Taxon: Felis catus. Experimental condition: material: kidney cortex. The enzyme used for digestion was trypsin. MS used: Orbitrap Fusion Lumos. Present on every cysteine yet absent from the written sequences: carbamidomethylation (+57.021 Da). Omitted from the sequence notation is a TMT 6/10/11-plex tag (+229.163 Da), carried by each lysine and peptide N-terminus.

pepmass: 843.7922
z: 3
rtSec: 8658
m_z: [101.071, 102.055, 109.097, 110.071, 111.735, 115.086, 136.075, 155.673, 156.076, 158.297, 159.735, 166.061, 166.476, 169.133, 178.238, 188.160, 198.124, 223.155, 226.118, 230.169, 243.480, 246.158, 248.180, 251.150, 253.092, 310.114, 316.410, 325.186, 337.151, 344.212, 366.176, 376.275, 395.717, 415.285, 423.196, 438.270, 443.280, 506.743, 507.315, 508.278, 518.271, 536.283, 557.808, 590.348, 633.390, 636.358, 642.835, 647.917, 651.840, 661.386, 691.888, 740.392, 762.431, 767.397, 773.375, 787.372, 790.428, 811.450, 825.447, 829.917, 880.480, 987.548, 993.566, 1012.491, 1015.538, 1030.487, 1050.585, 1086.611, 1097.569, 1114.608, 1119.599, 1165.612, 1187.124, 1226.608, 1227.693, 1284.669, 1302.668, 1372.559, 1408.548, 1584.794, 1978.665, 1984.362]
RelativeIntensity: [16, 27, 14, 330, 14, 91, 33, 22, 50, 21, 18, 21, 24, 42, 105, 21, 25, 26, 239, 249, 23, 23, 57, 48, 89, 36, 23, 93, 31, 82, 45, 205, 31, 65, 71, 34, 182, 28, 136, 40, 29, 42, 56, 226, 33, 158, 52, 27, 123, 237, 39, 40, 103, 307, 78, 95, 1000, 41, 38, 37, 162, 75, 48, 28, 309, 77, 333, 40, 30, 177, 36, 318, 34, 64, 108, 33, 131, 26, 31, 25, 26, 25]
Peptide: NVFAEPQVLHN[Deamidated]GLIMEMK 99%
Elemental formula: C108[13C]8H187N25[15N]2O31S2
Calculated mass: 2528.3537 Da
Precursor mass error: +0.4 ppm
Share of listed intensity explained: 79%
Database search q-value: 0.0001
Species: Felis catus
Measured neutral mass: 2528.355 Da
Peak assignments: [(790.428, "b5"), (1050.585, "y7"), (110.071, "Imm-H"), (1165.612, "y8"), (1015.538, "b7"), (767.397, "y4"), (230.169, "tag ion"), (226.118, "int PQ"), (661.386, "b4"), (590.348, "b3"), (376.275, "y1"), (443.280, "b2"), (1114.608, "b8"), (880.480, "y5"), (636.358, "y3"), (507.315, "y2"), (1302.668, "y9"), (651.840, "y9++"), (1227.693, "b9"), (762.431, "a5"), (325.186, "int PQV"), (253.092, "int HN[Deamidated]"), (344.212, "b1"), (987.548, "a7"), (423.196, "int LHN[Deamidated]G"), (415.285, "a2"), (642.835, "y9-H2O++"), (251.150, "int LH"), (993.566, "y6"), (366.176, "int LHN[Deamidated]"), (1086.611, "a8"), (740.392, "b11++"), (825.447, "b13++"), (310.114, "int HN[Deamidated]G"), (438.270, "int PQVL"), (633.390, "a4"), (1284.669, "y9-H2O"), (102.055, "Imm-E"), (223.155, "int LH-CO"), (198.124, "int PQ-CO"), (101.071, "Imm-Q")]